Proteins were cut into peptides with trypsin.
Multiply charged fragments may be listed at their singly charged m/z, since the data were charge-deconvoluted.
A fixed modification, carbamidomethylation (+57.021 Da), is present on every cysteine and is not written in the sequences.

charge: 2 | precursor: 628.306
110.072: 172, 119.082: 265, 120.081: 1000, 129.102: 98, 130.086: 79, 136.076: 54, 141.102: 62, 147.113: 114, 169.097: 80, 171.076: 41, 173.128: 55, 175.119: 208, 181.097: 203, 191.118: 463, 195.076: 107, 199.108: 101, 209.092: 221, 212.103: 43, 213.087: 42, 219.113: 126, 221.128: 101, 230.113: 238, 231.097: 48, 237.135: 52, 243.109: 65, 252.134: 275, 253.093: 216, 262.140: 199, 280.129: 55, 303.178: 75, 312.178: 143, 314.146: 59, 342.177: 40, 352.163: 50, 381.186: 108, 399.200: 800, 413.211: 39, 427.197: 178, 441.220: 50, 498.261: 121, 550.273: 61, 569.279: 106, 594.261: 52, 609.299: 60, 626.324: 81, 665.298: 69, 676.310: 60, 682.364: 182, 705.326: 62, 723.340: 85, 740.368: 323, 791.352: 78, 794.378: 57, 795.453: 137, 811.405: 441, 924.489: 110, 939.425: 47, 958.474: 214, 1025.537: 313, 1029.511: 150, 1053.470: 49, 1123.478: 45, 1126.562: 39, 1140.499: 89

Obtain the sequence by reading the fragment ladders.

Precursor m/z 628.306, charge 2+, neutral mass 1254.597 Da.

Stepping through the y ions from the C-terminus, beginning from water plus a proton (19.018):
y1 147.113: +128.095 = K
y2 262.140: +115.027 = D
y3 399.200: +137.060 = H
y5 626.324: +227.124 = a gap that could be A + R, or L/I + N, or Q + V
y6 740.368: +114.044 = N
y7 811.405: +71.037 = A
y8 958.474: +147.069 = F
y9 1029.511: +71.037 = A
y10 1126.562: +97.051 = P
Remaining mass between the last y ion and MH+: 129.04 = E

Combined: EPAFAN(227.124 Da)HDK. These steps give only the mass of each gap.

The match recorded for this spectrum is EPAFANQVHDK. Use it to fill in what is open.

- QV: calculated 227.127, observed 227.124
Calculated mass 1254.599 Da; observed 1254.597 Da.

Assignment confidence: 99%
Peak annotations:
immonium F 120.081
y3 399.200
int. AF-CO 191.118
y7 811.405
y6 740.368
b2-H2O 209.092
int. HD 253.093
y8 958.474
y2 262.140
b4-H2O 427.197
immonium H 110.072
y9 1029.511
int. AF 219.113
y1 147.113
y3-H2O 381.186
a2 199.108
y1-H2O 129.102
y6-NH3 723.340
y5 626.324
int. PA 169.097
y1-NH3 130.086
int. NQ 243.109
int. PA-CO 141.102
y5-NH3 609.299
int. ANQ 314.146
y7-NH3 794.378
b3-H2O 280.129
int. VH 237.135
int. VHD 352.163
int. NQV 342.177
int. ANQV 413.211
y10 1126.562